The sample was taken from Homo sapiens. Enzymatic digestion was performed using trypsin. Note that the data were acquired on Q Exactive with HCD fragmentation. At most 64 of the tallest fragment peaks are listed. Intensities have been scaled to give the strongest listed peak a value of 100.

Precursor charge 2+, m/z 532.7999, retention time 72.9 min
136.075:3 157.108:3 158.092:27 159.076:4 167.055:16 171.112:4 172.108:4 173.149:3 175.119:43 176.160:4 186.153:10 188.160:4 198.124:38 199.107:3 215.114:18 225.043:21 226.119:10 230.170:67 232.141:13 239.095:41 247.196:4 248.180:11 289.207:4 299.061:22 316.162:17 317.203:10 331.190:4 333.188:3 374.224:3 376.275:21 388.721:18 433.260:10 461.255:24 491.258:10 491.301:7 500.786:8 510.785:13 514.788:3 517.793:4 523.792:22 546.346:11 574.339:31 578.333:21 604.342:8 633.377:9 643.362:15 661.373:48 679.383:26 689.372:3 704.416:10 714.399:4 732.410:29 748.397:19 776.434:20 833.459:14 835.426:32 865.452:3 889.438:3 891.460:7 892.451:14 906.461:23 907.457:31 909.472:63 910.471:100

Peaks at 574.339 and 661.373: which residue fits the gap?
Observed difference: 87.034. Matching residue: serine (S). Residue mass: 87.032.

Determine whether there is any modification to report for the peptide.
Yes, it has a TMT 6/10/11-plex tag on the N-terminus.

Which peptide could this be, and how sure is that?
(+229.16)-SGSLSATGR [99%]

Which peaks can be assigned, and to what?
m/z 157.108: y1-H2O
m/z 158.092: y1-NH3
m/z 175.119: y1
m/z 215.114: y2-NH3
m/z 230.170: tag ion
m/z 232.141: y2
m/z 289.207: a1
m/z 316.162: y3-NH3
m/z 317.203: b1
m/z 333.188: y3
m/z 374.224: b2
m/z 433.260: a3
m/z 461.255: b3
m/z 491.258: y5
m/z 523.792: p-H2O^2+
m/z 546.346: a4
m/z 574.339: b4
m/z 604.342: y6
m/z 633.377: a5
m/z 643.362: b5-H2O
m/z 661.373: b5
m/z 704.416: a6
m/z 714.399: b6-H2O
m/z 732.410: b6
m/z 748.397: y8
m/z 833.459: b7